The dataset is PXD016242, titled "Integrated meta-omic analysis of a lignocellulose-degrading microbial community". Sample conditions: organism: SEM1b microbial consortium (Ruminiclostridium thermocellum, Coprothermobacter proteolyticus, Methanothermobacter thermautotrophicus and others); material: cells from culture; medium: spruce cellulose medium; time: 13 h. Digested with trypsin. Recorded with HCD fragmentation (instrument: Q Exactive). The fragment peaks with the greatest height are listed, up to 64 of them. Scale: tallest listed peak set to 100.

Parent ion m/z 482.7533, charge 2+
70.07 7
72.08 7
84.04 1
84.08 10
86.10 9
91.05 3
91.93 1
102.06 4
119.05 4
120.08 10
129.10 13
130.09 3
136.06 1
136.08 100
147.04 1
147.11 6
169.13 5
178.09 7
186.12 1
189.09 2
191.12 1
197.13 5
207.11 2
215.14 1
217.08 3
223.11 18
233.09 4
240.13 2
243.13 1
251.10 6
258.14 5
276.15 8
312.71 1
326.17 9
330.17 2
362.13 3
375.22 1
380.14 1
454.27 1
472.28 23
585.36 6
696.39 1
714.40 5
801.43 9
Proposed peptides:
1. YSELPEVK [60%]
2. YSLEPEVK [15%]
The order of two neighbouring residues is in doubt.
Neutral mass: 963.492 Da
Peak annotations (best match): {"136.08": "imm Y", "472.28": "y4", "223.11": "a2", "129.10": "y1-H2O", "84.08": "imm K-NH3", "801.43": "y7", "326.17": "internal-PEV", "86.10": "imm L/I", "72.08": "imm V", "70.07": "imm P", "585.36": "y5", "251.10": "b2", "147.11": "y1", "714.40": "y6", "233.09": "b2-H2O", "102.06": "imm E", "217.08": "internal-SE", "130.09": "y1-NH3", "362.13": "b3-H2O", "189.09": "internal-SE-CO", "330.17": "internal-SEL", "696.39": "y6-H2O", "454.27": "y4-H2O", "215.14": "internal-EL-CO", "84.04": "imm E-H2O", "375.22": "y3", "243.13": "internal-EL", "380.14": "b3"}